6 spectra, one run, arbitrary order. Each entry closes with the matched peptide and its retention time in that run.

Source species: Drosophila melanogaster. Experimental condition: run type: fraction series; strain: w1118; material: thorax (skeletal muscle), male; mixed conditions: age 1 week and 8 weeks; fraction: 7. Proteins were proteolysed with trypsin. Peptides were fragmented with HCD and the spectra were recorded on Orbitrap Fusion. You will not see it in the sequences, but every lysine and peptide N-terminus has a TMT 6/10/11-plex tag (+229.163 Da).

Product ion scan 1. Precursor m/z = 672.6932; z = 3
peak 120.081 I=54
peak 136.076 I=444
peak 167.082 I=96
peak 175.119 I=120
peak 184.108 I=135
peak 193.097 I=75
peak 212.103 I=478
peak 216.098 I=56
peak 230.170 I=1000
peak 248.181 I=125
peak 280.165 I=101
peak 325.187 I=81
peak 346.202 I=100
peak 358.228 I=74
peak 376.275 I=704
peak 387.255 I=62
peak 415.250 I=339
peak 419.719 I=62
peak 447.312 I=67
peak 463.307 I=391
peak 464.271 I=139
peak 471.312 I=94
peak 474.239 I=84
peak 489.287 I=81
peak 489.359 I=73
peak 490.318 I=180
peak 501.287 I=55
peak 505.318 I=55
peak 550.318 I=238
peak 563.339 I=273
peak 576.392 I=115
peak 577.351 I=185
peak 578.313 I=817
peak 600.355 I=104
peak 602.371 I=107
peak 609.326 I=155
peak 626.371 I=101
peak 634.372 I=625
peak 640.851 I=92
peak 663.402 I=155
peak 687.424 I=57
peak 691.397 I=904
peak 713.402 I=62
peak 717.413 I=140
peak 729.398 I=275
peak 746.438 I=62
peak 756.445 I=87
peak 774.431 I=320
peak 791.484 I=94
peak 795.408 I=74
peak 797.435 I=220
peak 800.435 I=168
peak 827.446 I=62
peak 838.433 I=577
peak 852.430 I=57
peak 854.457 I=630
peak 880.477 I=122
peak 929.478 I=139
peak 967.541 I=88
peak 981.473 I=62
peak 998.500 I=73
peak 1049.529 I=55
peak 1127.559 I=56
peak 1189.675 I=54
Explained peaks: 376.275 (y1) | 490.318 (y2) | 577.351 (y3) | 634.372 (y4) | 797.435 (y5) | 854.457 (y6) | 967.541 (y7) | 415.250 (b2) | 578.313 (b3) | 691.397 (b4) | 838.433 (b5) | 1049.529 (b7) | 774.431 (b5-CH4SO) | 387.255 (a2) | 550.318 (a3) | 663.402 (a4) | 184.108 (internal PN-CO) | 212.103 (internal PN) | 325.187 (internal PNI) | 136.076 (immonium Y) | 230.170 (tag ion)
Candidate: GQYLM[Oxidation]PNIGYGSNK - 0.99
tR = 60.8 min

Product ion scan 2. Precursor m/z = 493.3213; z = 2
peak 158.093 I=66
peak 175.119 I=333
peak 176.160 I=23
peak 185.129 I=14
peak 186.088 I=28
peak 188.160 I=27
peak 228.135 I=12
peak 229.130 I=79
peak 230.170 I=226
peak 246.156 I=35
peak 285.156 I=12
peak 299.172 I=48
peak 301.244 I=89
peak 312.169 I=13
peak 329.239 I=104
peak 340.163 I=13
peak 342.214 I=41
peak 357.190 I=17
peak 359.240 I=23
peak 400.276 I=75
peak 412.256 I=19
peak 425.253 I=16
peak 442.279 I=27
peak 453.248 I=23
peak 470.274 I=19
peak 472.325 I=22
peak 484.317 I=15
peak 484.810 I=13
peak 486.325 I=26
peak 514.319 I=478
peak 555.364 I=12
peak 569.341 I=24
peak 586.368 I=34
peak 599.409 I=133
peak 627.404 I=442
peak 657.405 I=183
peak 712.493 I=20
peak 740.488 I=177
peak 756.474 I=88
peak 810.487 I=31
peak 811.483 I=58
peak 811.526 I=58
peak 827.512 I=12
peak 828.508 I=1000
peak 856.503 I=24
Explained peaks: 175.119 (y1) | 246.156 (y2) | 359.240 (y3) | 472.325 (y4) | 586.368 (y5) | 657.405 (y6) | 329.239 (b1) | 400.276 (b2) | 514.319 (b3) | 627.404 (b4) | 740.488 (b5) | 811.526 (b6) | 158.093 (y1-NH3) | 229.130 (y2-NH3) | 342.214 (y3-NH3) | 569.341 (y5-NH3) | 301.244 (a1) | 486.325 (a3) | 599.409 (a4) | 712.493 (a5) | 484.317 (precursor-H2O²⁺) | 484.810 (precursor-NH3²⁺) | 185.129 (internal LA) | 186.088 (internal AN) | 228.135 (internal NI) | 299.172 (internal ANI) | 412.256 (internal ANIL) | 230.170 (tag ion)
Candidate: VANILAR - 0.99
tR = 55.1 min

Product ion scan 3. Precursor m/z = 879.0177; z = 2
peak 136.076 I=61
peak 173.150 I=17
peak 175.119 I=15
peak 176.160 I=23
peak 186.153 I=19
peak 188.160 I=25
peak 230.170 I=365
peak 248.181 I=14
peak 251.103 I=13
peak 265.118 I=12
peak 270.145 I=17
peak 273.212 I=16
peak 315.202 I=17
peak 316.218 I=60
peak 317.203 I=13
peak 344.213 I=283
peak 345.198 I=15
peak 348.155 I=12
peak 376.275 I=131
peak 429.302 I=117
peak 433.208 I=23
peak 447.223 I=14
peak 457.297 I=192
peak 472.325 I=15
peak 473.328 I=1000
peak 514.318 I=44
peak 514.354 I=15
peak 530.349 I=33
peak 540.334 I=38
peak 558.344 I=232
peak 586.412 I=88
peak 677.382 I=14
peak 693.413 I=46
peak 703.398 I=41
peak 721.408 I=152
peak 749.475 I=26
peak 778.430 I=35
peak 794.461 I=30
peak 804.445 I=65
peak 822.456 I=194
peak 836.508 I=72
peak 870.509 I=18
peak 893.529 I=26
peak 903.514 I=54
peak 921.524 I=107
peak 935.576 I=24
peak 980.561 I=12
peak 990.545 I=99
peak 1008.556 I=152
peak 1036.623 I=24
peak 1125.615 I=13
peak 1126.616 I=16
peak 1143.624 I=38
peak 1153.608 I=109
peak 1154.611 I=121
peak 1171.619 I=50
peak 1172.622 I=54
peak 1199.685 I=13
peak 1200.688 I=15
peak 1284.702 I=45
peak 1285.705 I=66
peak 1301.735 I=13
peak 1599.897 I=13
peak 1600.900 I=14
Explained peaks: 376.275 (y1) | 473.328 (y2) | 586.412 (y3) | 749.475 (y4) | 836.508 (y5) | 935.576 (y6) | 1036.623 (y7) | 1199.685 (y8) | 344.213 (b1) | 457.297 (b2) | 558.344 (b3) | 721.408 (b4) | 822.456 (b5) | 921.524 (b6) | 1008.556 (b7) | 1171.619 (b8) | 1284.702 (b9) | 540.334 (b3-H2O) | 703.398 (b4-H2O) | 804.445 (b5-H2O) | 903.514 (b6-H2O) | 990.545 (b7-H2O) | 1153.608 (b8-H2O) | 316.218 (a1) | 429.302 (a2) | 530.349 (a3) | 693.413 (a4) | 794.461 (a5) | 893.529 (a6) | 980.561 (a7) | 1143.624 (a8) | 870.509 (precursor-NH3²⁺) | 251.103 (internal SY) | 265.118 (internal TY) | 136.076 (immonium Y) | 230.170 (tag ion) | 1154.611 (b8-H2O isotope) | 1172.622 (b8 isotope) | 1200.688 (y8 isotope) | 1285.705 (b9 isotope)
Candidate: NLTYTVSYIPK - 0.99
tR = 84.9 min

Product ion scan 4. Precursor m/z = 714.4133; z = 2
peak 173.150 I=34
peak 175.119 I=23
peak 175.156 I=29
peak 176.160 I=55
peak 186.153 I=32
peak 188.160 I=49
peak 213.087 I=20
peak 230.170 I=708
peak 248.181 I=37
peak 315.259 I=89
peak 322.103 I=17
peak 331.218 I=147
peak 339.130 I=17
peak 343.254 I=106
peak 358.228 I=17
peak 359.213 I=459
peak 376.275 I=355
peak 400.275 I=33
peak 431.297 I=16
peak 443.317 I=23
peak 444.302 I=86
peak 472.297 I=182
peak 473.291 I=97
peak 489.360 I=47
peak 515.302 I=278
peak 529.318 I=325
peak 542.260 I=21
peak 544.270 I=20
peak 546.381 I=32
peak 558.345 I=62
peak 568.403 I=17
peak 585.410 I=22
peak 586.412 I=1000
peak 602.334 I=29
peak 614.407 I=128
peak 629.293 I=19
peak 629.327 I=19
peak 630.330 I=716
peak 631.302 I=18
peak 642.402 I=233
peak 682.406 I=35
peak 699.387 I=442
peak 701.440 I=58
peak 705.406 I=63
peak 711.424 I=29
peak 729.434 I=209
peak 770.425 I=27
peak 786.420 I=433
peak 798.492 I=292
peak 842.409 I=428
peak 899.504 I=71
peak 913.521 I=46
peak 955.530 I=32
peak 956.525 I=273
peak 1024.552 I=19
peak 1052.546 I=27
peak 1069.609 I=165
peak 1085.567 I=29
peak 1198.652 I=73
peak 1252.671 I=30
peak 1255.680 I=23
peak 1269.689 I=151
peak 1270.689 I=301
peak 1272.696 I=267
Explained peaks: 376.275 (y1) | 489.360 (y2) | 586.412 (y3) | 701.440 (y4) | 798.492 (y5) | 913.521 (y6) | 1085.567 (y8) | 343.254 (b1) | 400.275 (b2) | 515.302 (b3) | 630.330 (b4) | 842.409 (b6) | 1052.546 (b8) | 568.403 (y3-H2O) | 315.259 (a1) | 602.334 (a4) | 1024.552 (a8) | 705.406 (precursor-H2O²⁺) | 230.170 (tag ion)
Candidate: LGDDPDPIK - 0.99
tR = 56.1 min

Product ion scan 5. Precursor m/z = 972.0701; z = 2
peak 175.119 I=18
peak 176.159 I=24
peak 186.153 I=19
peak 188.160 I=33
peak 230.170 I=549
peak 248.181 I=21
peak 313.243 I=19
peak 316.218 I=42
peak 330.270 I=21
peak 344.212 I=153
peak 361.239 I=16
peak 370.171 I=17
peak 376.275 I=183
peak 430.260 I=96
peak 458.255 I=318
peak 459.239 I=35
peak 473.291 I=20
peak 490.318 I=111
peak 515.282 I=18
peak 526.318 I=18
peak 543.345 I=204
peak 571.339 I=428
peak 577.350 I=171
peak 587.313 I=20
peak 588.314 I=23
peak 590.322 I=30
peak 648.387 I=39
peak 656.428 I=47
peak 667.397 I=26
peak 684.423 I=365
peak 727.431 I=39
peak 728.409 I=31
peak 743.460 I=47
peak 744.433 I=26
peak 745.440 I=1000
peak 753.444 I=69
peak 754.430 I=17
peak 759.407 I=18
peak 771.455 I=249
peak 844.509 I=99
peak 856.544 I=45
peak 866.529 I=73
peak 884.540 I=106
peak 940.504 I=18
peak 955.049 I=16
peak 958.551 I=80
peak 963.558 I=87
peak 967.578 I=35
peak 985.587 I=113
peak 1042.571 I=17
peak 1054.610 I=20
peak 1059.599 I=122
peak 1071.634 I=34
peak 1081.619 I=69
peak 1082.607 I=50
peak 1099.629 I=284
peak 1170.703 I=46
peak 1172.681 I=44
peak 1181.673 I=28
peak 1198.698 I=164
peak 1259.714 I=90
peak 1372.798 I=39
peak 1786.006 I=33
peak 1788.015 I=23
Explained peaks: 376.275 (y1) | 490.318 (y2) | 577.350 (y3) | 648.387 (y4) | 745.440 (y5) | 844.509 (y6) | 958.551 (y7) | 1059.599 (y8) | 1172.681 (y9) | 1259.714 (y10) | 1372.798 (y11) | 344.212 (b1) | 458.255 (b2) | 571.339 (b3) | 684.423 (b4) | 771.455 (b5) | 884.540 (b6) | 985.587 (b7) | 1099.629 (b8) | 1198.698 (b9) | 473.291 (y2-NH3) | 727.431 (y5-H2O) | 728.409 (y5-NH3) | 1042.571 (y8-NH3) | 667.397 (b4-NH3) | 753.444 (b5-H2O) | 754.430 (b5-NH3) | 866.529 (b6-H2O) | 967.578 (b7-H2O) | 1081.619 (b8-H2O) | 1082.607 (b8-NH3) | 1181.673 (b9-NH3) | 316.218 (a1) | 430.260 (a2) | 543.345 (a3) | 656.428 (a4) | 743.460 (a5) | 856.544 (a6) | 1071.634 (a8) | 1170.703 (a9) | 963.558 (precursor-NH3²⁺) | 370.171 (internal PASN) | 230.170 (tag ion)
Candidate: NNLLSLTNVPASNK - 0.99
tR = 84.7 min

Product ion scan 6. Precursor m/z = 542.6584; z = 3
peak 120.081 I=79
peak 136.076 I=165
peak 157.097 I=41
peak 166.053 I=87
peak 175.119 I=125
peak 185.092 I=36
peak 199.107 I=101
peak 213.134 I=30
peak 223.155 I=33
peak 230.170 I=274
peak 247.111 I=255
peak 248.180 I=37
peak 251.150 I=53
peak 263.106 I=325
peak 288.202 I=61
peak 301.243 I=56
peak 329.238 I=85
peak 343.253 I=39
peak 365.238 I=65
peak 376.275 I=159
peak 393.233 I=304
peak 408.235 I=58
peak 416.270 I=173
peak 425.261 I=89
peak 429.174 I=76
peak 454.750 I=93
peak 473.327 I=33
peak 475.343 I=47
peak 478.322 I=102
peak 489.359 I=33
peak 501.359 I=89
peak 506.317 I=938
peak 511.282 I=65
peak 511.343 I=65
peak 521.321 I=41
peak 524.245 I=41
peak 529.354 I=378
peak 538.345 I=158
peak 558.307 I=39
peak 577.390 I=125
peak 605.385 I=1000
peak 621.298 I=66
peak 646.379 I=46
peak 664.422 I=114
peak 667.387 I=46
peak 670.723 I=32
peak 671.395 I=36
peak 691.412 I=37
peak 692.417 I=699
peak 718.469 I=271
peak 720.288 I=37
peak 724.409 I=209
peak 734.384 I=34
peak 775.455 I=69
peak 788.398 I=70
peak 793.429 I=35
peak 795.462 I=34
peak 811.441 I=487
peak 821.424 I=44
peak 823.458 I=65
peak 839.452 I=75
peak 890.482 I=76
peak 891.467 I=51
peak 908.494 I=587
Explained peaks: 175.119 (y1) | 288.202 (y2) | 425.261 (y3) | 213.134 (y3²⁺) | 538.345 (y4) | 667.387 (y5) | 724.409 (y6) | 811.441 (y7) | 908.494 (y8) | 454.750 (y8²⁺) | 393.233 (b1) | 506.317 (b2) | 605.385 (b3) | 718.469 (b4) | 408.235 (y3-NH3) | 521.321 (y4-NH3) | 793.429 (y7-H2O) | 890.482 (y8-H2O) | 891.467 (y8-NH3) | 365.238 (a1) | 478.322 (a2) | 577.390 (a3) | 157.097 (internal PS-CO) | 185.092 (internal PS) | 223.155 (internal LH-CO) | 251.150 (internal LH) | 621.298 (internal PSGELH) | 136.076 (immonium Y) | 230.170 (tag ion)
Candidate: YLVLPSGELHIR - 0.99
tR = 88.6 min